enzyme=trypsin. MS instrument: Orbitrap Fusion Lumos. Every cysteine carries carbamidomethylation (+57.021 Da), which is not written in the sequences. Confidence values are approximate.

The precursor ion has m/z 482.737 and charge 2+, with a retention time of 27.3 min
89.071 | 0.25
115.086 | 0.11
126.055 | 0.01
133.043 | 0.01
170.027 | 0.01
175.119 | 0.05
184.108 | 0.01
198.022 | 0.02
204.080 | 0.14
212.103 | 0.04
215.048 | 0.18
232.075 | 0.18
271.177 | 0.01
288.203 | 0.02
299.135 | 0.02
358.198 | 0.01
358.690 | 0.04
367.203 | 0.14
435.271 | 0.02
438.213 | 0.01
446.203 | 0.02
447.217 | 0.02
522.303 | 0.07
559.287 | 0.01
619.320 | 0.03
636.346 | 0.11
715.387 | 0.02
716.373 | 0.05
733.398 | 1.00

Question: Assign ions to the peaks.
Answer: 133.04: immonium C(cam), 175.12: y1, 184.11: internal-PN-CO, 204.08: a2, 212.10: internal-PN, 232.08: b2, 271.18: y2-NH3, 288.20: y2, 299.14: internal-PNS, 358.20: y6-H2O 2+, 358.69: y6-NH3 2+, 367.20: y6 2+, 435.27: y3, 438.21: y7-H2O 2+, 446.20: internal-PNSF, 447.22: y7 2+, 522.30: y4, 559.29: internal-PNSFI, 619.32: y5-NH3, 636.35: y5, 715.39: y6-H2O, 716.37: y6-NH3, 733.40: y6

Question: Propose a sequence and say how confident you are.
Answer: ACPNSFIR
Conf.: high
Alternatives: none

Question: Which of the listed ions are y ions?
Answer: y1, y2, y3, y4, y5, y6 and y7.